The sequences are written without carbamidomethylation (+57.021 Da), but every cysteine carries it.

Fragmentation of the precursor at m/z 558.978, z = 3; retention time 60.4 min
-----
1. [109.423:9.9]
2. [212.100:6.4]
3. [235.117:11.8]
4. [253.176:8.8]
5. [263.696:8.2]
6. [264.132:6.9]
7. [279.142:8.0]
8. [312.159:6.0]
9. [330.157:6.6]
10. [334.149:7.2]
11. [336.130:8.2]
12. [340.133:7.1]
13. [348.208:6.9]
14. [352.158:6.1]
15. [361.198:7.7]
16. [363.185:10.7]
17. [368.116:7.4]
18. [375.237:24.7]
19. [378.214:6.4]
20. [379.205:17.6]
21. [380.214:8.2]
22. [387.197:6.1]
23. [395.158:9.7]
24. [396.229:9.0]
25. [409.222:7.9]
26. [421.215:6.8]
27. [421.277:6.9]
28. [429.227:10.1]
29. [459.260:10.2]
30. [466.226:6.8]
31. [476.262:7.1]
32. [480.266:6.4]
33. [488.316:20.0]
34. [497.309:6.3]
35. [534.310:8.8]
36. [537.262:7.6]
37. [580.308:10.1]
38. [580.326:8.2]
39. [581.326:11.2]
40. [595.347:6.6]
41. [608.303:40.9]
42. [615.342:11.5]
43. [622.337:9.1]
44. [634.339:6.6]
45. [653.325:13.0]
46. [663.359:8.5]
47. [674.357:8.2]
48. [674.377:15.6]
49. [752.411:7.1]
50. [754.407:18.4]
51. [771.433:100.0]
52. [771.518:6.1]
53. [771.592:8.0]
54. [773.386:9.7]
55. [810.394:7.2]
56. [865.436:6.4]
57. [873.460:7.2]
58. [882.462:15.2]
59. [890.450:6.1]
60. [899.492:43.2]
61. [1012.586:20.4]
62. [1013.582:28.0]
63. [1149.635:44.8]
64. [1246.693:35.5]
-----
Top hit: LESVPHLQPGELSLR, firm
Mods: none; Formula: C74H123N21O23; Theoretical neutral mass: 1673.9101 Da; Bonds covered: 8 of 14; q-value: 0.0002; Residues the ladder does not order: L1-V4, G10-E11, S13-R15
Explained peaks:
235.12	PH internal
312.16	b3-H2O
375.24	y3
421.22	SVPH internal
429.23	b4
476.26	PHLQ internal
488.32	y4
615.34	y11-NH3 2+
663.36	b6
674.38	y6
754.41	y7-NH3
771.43	y7
882.46	y8-NH3
899.49	y8
1012.59	y9
1149.64	y10
1246.69	y11

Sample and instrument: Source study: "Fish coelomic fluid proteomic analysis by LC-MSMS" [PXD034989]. The protease here was trypsin. The measurements were made on timsTOF Pro.